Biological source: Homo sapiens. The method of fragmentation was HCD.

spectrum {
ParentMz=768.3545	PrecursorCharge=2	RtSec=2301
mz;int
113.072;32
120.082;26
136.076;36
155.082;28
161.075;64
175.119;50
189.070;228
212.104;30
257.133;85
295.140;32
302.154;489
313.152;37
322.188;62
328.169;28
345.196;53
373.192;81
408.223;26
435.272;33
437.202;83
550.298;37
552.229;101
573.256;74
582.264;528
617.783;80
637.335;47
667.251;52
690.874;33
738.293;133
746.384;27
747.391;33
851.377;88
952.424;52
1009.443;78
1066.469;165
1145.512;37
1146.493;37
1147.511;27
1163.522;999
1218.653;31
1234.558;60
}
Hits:
1) GMLAPGGTLADDMMR - 0.99
Elemental formula: C62H106N18O21S3; Calculated monoisotopic mass: 1534.6942 Da; Matched intensity: 86%; From protein: eIF5-mimic protein 2 (BZW1, Q7L1Q6); Position in protein: 78-92; Species: Homo sapiens; Order not shown by the fragments: G1-M2
Explained peaks: y1 175.119, y3 437.202, y4 552.229, y5 667.251, y6 738.293, y7 851.377, y8 952.424, y9 1009.443, y10 1066.469, y11 1163.522, y11^2 582.264, y12 1234.558, y12^2 617.783, b2 189.070, b3 302.154, b4 373.192, y11-H2O 1145.512, y11-NH3 1146.493, y11-H2O^2 573.256, a2 161.075, a4 345.196, int PG 155.082, int PGG 212.104, int PGGT 313.152